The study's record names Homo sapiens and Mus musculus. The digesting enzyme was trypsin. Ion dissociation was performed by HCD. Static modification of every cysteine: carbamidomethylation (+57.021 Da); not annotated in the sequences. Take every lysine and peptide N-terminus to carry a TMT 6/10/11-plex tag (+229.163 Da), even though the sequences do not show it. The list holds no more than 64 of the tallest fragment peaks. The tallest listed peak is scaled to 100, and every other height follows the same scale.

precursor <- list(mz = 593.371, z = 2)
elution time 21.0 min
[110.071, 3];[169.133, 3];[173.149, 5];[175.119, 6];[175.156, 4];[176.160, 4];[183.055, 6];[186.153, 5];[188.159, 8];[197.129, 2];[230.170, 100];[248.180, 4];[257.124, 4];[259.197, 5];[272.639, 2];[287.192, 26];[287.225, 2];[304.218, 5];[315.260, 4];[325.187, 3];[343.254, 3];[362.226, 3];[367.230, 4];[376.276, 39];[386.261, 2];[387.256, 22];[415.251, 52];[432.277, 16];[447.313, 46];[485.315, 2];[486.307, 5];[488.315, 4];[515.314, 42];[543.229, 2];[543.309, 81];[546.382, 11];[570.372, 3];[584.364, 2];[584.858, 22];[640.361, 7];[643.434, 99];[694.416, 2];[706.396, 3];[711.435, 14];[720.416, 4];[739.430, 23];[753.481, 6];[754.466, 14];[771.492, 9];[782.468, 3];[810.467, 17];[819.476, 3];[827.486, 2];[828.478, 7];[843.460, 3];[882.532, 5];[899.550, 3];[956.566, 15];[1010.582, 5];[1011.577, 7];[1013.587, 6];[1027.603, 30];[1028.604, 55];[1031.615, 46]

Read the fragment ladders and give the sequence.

Charge 2+ and m/z 593.371 put the neutral mass of the precursor at 1184.727 Da.

The y-ion series, read from the C-terminus, with a start of 19.018 (water plus a proton):
y1 376.276: +357.258 = K(+229.16)
y2 447.313: +71.037 = A
y3 546.382: +99.069 = V
y4 643.434: +97.052 = P
y5 771.492: +128.058 = Q
y6 899.550: +128.058 = Q
Intact peptide (MH+) less the final y ion: 286.18 = G with the terminal +229.16

b series, N-terminal end first, starting from the mass of a proton (1.007):
b1 287.192: +286.185 = G with the terminal +229.16
b2 415.251: +128.059 = Q
b3 543.309: +128.058 = Q
b4 640.361: +97.052 = P
b5 739.430: +99.069 = V
b6 810.467: +71.037 = A
From the end of the b ladder to the whole peptide (MH+, less water): 357.26 = K(+229.16)

Match = GQQPVAK, mass (calc.) = 1184.728 Da.

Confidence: 99%
Matched peaks:
  169.133 internal PV-CO
  197.129 internal PV
  230.170 intact tag
  257.124 internal QQ
  259.197 a1
  287.192 b1
  325.187 internal QPV
  376.276 y1
  387.256 a2
  415.251 b2
  447.313 y2
  515.314 a3
  543.309 b3
  546.382 y3
  584.364 precursor-H2O(2+)
  584.858 precursor-NH3(2+)
  640.361 b4
  643.434 y4
  711.435 a5
  739.430 b5
  754.466 y5-NH3
  771.492 y5
  782.468 a6
  810.467 b6
  882.532 y6-NH3
  899.550 y6